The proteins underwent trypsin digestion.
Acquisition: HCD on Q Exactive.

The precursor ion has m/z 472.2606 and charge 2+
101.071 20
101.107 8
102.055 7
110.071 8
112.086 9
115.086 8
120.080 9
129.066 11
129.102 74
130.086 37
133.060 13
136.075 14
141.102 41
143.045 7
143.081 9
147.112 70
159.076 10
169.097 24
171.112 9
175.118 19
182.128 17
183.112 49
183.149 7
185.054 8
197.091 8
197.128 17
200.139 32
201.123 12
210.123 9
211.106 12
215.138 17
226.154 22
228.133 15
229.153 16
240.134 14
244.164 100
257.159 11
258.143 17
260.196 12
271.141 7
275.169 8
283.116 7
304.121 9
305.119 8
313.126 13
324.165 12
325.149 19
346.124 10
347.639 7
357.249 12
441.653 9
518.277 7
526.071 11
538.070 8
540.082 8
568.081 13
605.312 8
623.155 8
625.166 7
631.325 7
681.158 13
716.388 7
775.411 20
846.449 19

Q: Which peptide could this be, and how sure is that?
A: PAAVSEELK
Confidence: 99%

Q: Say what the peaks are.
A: y1 +K (147.112) | y2 +L (260.196) | y4 +EE (518.277) | y5 +S (605.312) | y7 +AV (775.411) | y8 +A (846.449) | b2 +PA (169.097) | b3 +A (240.134) | y1-H2O (129.102) | y1-NH3 (130.086) | a2 (141.102) | internal AVS (258.143) | internal SEE (346.124) | K immonium (101.107) | E immonium (102.055)

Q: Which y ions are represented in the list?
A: y1, y2, y4, y5, y7 and y8.